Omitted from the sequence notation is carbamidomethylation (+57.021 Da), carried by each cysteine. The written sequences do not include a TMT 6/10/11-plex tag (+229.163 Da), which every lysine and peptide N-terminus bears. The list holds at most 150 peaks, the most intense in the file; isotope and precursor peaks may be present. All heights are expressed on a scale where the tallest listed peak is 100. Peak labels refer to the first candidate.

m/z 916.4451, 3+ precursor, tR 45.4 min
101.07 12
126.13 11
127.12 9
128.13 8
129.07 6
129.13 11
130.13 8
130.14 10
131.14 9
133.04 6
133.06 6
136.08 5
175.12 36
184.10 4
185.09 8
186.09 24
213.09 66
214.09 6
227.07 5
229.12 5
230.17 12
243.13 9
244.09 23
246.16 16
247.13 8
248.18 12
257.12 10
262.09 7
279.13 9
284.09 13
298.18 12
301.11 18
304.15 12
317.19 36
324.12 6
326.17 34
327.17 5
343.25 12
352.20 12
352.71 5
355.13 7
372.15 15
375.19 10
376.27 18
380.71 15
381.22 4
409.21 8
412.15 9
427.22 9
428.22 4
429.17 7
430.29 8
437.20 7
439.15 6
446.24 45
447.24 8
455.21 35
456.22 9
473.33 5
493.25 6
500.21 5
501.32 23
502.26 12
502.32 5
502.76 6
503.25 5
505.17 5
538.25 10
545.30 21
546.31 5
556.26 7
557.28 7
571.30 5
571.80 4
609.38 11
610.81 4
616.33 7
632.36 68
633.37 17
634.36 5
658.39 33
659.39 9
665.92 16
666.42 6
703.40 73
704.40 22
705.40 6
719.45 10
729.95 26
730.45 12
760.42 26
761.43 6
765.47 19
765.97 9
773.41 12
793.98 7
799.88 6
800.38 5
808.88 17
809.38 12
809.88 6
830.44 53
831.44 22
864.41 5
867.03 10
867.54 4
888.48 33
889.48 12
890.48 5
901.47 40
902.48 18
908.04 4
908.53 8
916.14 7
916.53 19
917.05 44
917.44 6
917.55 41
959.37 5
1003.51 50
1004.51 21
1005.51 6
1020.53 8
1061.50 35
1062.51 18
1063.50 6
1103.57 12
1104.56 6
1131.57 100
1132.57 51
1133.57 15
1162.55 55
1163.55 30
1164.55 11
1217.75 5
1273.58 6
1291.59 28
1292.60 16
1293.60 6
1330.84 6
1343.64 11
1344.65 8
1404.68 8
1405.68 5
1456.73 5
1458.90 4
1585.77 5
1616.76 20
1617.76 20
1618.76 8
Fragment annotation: 101.07: imm Q, 126.13: tag reporter, 127.12: tag reporter, 128.13: tag reporter, 129.07: int(AG), 129.13: tag reporter, 130.13: tag reporter, 130.14: tag reporter, 131.14: tag reporter, 133.04: imm C(cam), 175.12: y1, 185.09: int(PD-CO), 186.09: int(GQ), 213.09: int(PD), 214.09: int(PD) iso1, 229.12: int(DL), 230.17: tag ion, 243.13: int(LE), 244.09: int(QD), 246.16: y2, 257.12: int(AGQ), 262.09: int(TC), 301.11: int(GQD), 317.19: y3, 326.17: int(PDL), 327.17: int(PDL) iso1, 343.25: b1, 372.15: int(QDQ), 428.22: y4-H2O, 429.17: int(GQDQ), 430.29: b2, 446.24: y4, 447.24: y4 iso1, 455.21: int(PDLE), 456.22: int(PDLE) iso1, 473.33: a3, 501.32: b3, 502.32: b3 iso1, 545.30: y5, 546.31: y5 iso1, 556.26: int(PDLET), 632.36: b4, 633.37: b4 iso1, 634.36: b4 iso2, 658.39: y6, 659.39: y6 iso1, 703.40: b5, 704.40: b5 iso1, 705.40: b5 iso2, 760.42: b6, 761.43: b6 iso1, 773.41: y7, 799.88: y15-H2O 2+, 800.38: y15-H2O 2+ iso1, 808.88: y15 2+, 809.38: y15 2+ iso1, 809.88: y15 2+ iso2, 830.44: y8, 831.44: y8 iso1, 888.48: b7, 889.48: b7 iso1, 890.48: b7 iso2, 901.47: y9, 902.48: y9 iso1, 1003.51: b8, 1004.51: b8 iso1, 1005.51: b8 iso2, 1061.50: y10, 1062.51: y10 iso1, 1063.50: y10 iso2, 1103.57: a9, 1131.57: b9, 1132.57: b9 iso1, 1133.57: b9 iso2, 1162.55: y11, 1163.55: y11 iso1, 1164.55: y11 iso2, 1273.58: y12-H2O, 1291.59: y12, 1292.60: y12 iso1, 1293.60: y12 iso2, 1343.64: b11, 1344.65: b11 iso1, 1404.68: y13, 1405.68: y13 iso1, 1456.73: b12, 1585.77: b13, 1616.76: y15, 1617.76: y15 iso1, 1618.76: y15 iso2
Putative peptide: LSAMAGQDQPDLETCAGDLVEAAR
Estimated confidence: 99%
Molecular formula: C110[13C]4H188N31[15N]O42S2; Calculated mass: 2746.3105 Da; Precursor mass error: +1.1 ppm; Share of listed intensity explained: 74%; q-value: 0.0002; Species: Oceanidesulfovibrio marinus; Observed mass: 2746.313 Da

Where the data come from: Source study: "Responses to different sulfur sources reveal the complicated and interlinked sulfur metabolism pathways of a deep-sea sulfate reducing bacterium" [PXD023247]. Origin (species): Oceanidesulfovibrio marinus. Conditions of this sample: run type: fraction series; strain: CS1; material: cells. enzyme=trypsin. MS/MS on Q Exactive Plus, fragmentation by HCD.